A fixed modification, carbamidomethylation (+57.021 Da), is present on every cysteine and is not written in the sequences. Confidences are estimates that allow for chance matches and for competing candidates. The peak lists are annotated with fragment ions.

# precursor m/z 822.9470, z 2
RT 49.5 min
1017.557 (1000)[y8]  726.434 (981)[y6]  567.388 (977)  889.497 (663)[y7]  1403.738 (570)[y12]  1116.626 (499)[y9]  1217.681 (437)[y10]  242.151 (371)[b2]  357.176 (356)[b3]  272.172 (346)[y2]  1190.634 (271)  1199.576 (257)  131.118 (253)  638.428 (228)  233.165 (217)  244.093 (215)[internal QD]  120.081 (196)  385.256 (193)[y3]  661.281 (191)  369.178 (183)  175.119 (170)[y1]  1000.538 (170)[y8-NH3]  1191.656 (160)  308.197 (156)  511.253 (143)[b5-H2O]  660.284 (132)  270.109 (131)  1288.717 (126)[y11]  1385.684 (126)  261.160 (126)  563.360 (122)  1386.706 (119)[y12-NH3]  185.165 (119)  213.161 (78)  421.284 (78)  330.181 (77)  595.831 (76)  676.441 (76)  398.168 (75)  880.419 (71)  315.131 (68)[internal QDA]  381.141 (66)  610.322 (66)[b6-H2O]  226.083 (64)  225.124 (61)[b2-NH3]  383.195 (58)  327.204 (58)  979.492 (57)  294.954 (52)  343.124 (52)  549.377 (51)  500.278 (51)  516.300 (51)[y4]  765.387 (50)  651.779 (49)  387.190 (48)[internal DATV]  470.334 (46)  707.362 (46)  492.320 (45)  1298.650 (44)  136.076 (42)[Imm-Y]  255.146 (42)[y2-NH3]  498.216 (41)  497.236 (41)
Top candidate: LQDATVQYPIMLPR
ID confidence: confident
Modifications: none; Elemental formula: C74H121N19O21S; Precursor mass error: +5.4 ppm; Cleavages seen: 11 of 13; Observed mass: 1643.879 Da; Residues whose order the peaks leave open: L1-Q2, P9-I10

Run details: The analysed material came from Homo sapiens. Fragmented by HCD.